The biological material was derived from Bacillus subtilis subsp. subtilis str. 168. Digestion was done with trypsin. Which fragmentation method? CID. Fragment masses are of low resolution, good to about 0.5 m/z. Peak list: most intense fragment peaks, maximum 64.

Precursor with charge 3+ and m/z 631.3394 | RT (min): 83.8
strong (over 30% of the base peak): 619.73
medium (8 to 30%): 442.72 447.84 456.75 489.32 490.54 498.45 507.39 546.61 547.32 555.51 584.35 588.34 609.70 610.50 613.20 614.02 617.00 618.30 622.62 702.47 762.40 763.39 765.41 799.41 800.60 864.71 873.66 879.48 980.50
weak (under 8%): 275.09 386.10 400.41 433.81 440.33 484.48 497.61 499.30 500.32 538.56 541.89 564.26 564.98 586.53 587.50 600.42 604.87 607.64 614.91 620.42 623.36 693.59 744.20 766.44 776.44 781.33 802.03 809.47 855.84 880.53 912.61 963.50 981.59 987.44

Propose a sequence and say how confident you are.
QRWLGGTLTNFETIQK, 99%

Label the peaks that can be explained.
275.09 y2 | 447.84 b8-H2O 2+ | 456.75 b8 2+ | 489.32 y4 | 498.45 b9-H2O 2+ | 507.39 b9 2+ | 547.32 y9 2+ | 555.51 b10-H2O 2+ | 564.26 b10 2+ | 584.35 b4 | 600.42 y5-H2O | 618.30 y5 | 623.36 b5-H2O | 702.47 b12 2+ or y13-H2O 2+ | 765.41 y6 | 766.44 y6 13C | 799.41 b7 | 809.47 b14 2+ | 873.66 b15 2+ or y15-H2O 2+ | 879.48 y7 | 880.53 y7 13C | 912.61 b8 | 963.50 y8-NH3 | 980.50 y8 | 981.59 y8 13C

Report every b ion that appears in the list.
b4, b7, b8, b9, b10 and b14.

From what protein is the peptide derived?
Small ribosomal subunit protein uS2 (rpsB, P21464), residues 94 to 109.

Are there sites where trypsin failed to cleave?
Cleavage did not occur after R2; the total is 1.